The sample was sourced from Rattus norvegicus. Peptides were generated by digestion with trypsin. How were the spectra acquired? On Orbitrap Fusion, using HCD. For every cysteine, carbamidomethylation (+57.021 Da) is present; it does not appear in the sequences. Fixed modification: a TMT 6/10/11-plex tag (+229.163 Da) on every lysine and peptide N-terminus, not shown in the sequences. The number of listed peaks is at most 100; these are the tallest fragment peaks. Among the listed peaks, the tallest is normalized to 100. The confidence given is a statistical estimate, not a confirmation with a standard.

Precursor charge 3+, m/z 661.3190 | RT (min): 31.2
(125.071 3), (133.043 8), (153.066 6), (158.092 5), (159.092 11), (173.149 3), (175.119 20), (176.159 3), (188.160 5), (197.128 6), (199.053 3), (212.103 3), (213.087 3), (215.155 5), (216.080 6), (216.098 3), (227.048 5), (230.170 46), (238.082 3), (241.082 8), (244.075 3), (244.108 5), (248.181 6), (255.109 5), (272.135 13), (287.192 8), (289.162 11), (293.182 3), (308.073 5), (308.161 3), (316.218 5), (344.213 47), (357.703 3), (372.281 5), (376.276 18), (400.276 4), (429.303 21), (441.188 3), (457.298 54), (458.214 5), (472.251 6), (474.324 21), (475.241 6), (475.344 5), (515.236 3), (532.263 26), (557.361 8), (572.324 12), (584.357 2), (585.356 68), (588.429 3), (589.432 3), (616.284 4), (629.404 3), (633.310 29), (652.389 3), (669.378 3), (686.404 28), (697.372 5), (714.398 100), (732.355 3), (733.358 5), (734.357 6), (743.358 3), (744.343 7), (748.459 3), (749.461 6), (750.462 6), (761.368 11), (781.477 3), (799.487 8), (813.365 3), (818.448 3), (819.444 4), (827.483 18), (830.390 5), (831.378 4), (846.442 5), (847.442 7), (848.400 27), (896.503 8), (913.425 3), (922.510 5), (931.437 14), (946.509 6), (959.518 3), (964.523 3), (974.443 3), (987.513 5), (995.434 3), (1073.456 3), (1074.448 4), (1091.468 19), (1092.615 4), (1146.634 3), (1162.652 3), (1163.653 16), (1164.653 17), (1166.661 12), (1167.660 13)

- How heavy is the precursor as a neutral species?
  Multiplying (m/z − 1.00728) by 3 gives a neutral mass of 1980.935 Da.

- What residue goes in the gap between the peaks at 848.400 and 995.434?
  They sit 147.034 apart, and that matches methionine (M) with oxidation (residue mass 147.035).

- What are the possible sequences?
  NIQEICM[Oxidation]SQTGWNR
Match probability: 99%

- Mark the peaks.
  133.043: imm(C(cam)), 158.092: y1-NH3, 159.092: imm(W), 175.119: y1, 216.098: int. SQ, 230.170: cleaved tag, 244.108: int. GW, 272.135: y2-NH3, 289.162: y2, 308.073: int. CM[Oxidation], 316.218: a1, 344.213: b1, 429.303: a2, 457.298: b2, 458.214: y3-NH3, 475.241: y3, 515.236: y4-NH3, 532.263: y4, 557.361: a3, 585.356: b3, 616.284: y5-NH3, 633.310: y5, 686.404: a4, 697.372: b4-NH3, 714.398: b4, 743.358: y6-H2O, 744.343: y6-NH3, 761.368: y6, 799.487: a5, 827.483: b5, 830.390: y7-H2O, 831.378: y7-NH3, 848.400: y7, 931.437: y8-CH4SO, 959.518: a6, 987.513: b6, 995.434: y8, 1091.468: y9-CH4SO
Likely interfering peptide: GLGDCLVK [z=2] - 376.276: y1, 400.276: b2, 475.344: y2, 572.324: b4, 588.429: y3, 732.355: b5, 748.459: y4